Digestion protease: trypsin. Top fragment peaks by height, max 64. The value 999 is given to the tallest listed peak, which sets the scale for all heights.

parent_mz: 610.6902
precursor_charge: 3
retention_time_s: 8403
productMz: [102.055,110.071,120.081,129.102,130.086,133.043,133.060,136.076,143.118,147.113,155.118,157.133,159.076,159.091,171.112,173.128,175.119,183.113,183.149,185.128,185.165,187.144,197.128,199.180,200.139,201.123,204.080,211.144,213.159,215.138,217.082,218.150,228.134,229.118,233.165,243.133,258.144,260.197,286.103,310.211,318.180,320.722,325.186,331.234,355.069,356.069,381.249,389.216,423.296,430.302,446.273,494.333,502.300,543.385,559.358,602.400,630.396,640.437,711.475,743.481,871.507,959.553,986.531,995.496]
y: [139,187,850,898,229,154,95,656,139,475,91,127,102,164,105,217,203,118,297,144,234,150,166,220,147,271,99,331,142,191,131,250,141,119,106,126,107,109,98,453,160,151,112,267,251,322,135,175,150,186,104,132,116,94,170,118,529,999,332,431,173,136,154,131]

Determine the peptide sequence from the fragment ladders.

A neutral mass of 1829.049 Da follows from the precursor at m/z 610.6902 with charge 3+.

y series, reading in from the C-terminus, initial value water plus a proton (19.018):
y1 147.113: +128.095 = K
y2 218.150: +71.037 = A
y3 331.234: +113.084 = L/I
y4 430.302: +99.068 = V
y5 543.385: +113.083 = L/I
y6 640.437: +97.052 = P
y7 711.475: +71.038 = A
y8 871.507: +160.032 = C(+57.02)
y9 986.531: +115.024 = D
Final y -> MH+: 843.53 = a stretch that the mass alone does not identify

The b-ion series, read from the N-terminus, with a start of 1.007 (one proton):
b(n) 446.273: +445.266 = a stretch that the mass alone does not identify
b(n) 559.358: +113.085 = L/I
b(n) 630.396: +71.038 = A
b(n) 743.481: +113.085 = L/I
b(n) 959.553: +216.072 = possibly D + T, or E + S

Across the two ladders, b 743.481 to the complement of y 986.531: 101.05 = T

Reading, N- to C-terminus: <gap 445.266>LALTDC[+57.0215]APLVLAK (unresolved stretches are given as masses). I and L are not distinguished.

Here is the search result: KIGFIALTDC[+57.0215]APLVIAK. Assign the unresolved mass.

445.266: KIGF, 445.269 by calculation
Peptide mass: 1829.048 Da (calculated).

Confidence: very strong
Peak identities: 120.081 is immonium F; 129.102 is y1-H2O; 130.086 is y1-NH3; 133.043 is immonium C(cam); 147.113 is y1; 200.139 is y2-H2O; 201.123 is y2-NH3; 218.150 is y2; 310.211 is PLV internal; 318.180 is IGF internal; 320.722 is y6²⁺; 331.234 is y3; 381.249 is APLV internal; 389.216 is GFIA internal; 423.296 is PLVI internal; 430.302 is y4; 446.273 is b4; 494.333 is PLVIA internal; 543.385 is y5; 559.358 is b5; 602.400 is a6; 630.396 is b6; 640.437 is y6; 711.475 is y7; 743.481 is b7; 871.507 is y8; 959.553 is b9; 986.531 is y9